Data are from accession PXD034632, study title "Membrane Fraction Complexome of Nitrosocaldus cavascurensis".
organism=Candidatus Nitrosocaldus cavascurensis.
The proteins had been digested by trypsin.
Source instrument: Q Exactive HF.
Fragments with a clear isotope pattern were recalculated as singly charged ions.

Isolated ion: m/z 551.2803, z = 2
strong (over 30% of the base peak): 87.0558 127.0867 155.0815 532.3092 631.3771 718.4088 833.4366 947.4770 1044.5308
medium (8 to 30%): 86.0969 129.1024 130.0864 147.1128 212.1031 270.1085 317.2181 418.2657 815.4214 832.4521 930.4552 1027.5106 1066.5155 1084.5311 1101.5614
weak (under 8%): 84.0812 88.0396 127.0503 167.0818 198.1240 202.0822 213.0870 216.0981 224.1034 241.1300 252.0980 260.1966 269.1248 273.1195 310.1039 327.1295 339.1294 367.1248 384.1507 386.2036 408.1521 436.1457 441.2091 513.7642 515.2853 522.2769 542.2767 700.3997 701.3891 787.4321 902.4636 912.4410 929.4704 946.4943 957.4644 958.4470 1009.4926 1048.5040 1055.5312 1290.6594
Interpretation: GPNN(+0.98)SVNTGIK
Reliability: 65%
Other candidates: GPN(+0.98)NSVNTGIK - 35%
Too few site-determining ions to place the modification firmly.
From protein: Ammonia monooxygenase/methane monooxygenase, subunit C (amoC, A0A2K5APV8)
Observed mass: 1100.546 Da
Interpreted peaks under the best match:
| m/z | ion |
|---|---|
| 84.0812 | Imm-K-NH3 |
| 86.0969 | Imm-L/I |
| 87.0558 | Imm-N |
| 127.0867 | a2 |
| 129.1024 | y1-H2O |
| 130.0864 | y1-NH3 |
| 147.1128 | y1 |
| 155.0815 | b2 |
| 212.1031 | PN internal |
| 216.0981 | NT internal |
| 241.1300 | a3 |
| 252.0980 | b3-NH3 |
| 260.1966 | y2 |
| 269.1248 | b3 |
| 273.1195 | NTG internal |
| 317.2181 | y3 |
| 327.1295 | PNN(+0.98) internal |
| 367.1248 | b4-NH3 |
| 384.1507 | b4 |
| 386.2036 | NTGI internal |
| 418.2657 | y4 |
| 513.7642 | y10-H2O²⁺ |
| 515.2853 | y5-NH3 |
| 532.3092 | y5 |
| 542.2767 | p-H2O²⁺ |
| 631.3771 | y6 |
| 700.3997 | y7-H2O |
| 701.3891 | y7-NH3 |
| 718.4088 | y7 |
| 815.4214 | y8-H2O |
| 833.4366 | y8 |
| 929.4704 | y9-H2O |
| 930.4552 | y9-NH3 |
| 947.4770 | y9 |
| 1027.5106 | y10-NH3 |
| 1044.5308 | y10 |